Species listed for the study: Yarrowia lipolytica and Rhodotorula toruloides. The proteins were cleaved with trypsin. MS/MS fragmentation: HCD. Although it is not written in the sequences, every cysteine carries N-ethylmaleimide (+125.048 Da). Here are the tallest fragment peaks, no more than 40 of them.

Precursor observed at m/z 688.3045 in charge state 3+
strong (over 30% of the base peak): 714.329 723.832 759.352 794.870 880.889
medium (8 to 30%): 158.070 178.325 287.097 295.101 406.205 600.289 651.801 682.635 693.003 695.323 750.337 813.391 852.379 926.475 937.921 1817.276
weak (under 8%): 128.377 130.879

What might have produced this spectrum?
- STNGDAAGSDSSSLVNGHSSGR (0.99)

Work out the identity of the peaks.
723.832 y15++, 759.352 y16++, 794.870 y17++, 880.889 y19++, 714.329 y7, 937.921 y20++, 813.391 y8, 695.323 y14++, 852.379 y18++, 600.289 y6, 651.801 y13++, 287.097 int NGD, 682.635 precursor-NH3+++, 750.337 y16-H2O++, 406.205 y4, 926.475 y9

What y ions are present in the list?
y4, y6, y7, y8, y9, y13, y14, y15, y16, y17, y18, y19 and y20.

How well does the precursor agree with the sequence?
Calculated m/z: 688.3055; error: -1.5 ppm.

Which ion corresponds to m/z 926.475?
You are looking at y9 at m/z 926.475, which corresponds to the last 9 residues (LVNGHSSGR), charge 1+.